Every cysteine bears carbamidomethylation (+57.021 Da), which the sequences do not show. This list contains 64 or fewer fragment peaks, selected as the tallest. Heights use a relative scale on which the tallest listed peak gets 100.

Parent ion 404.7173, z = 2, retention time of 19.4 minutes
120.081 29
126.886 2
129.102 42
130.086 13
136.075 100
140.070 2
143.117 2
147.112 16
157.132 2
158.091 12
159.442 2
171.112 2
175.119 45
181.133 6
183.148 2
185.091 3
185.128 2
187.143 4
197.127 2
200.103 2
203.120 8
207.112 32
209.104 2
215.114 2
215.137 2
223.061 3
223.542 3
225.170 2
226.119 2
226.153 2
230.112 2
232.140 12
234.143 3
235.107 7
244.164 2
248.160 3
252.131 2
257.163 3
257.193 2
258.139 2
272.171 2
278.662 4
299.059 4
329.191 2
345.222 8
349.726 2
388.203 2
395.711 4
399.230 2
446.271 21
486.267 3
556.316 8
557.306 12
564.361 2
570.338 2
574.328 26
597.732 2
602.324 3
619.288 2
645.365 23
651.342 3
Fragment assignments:
Y immonium	136.075
y1	175.119
a2	207.112
y5	574.328
y6	645.365
y4	446.271
y1-NH3	158.091
y2	232.140
y5-NH3	557.306
y5-H2O	556.316
y3	345.222
b2	235.107
y5-H2O^2	278.662
precursor-H2O^2	395.711
int(TL-CO)	187.143
int(TL)	215.137
int(AQ)	200.103
int(QT)	230.112
y2-NH3	215.114
int(LG)	171.112
int(TL-H2O)	197.127
int(LG-CO)	143.117
What it could be:
1. YAQTLGR, 99%
PTMs: none
Formula: C35H57N11O11
Monoisotopic mass: 807.4239 Da
Intensity explained: 64%
Cleavages seen: 6 of 6
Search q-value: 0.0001
Taxon: Mus musculus
Precursor neutral mass: 807.420 Da
Residues whose order the peaks leave open: none

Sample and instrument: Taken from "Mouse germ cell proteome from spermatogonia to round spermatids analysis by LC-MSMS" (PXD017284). Species: Mus musculus. Recorded for this sample: material: male germ cells; fraction: fraction 3. For digestion, trypsin was used. Mass spectrometer Q Exactive HF, fragmentation HCD.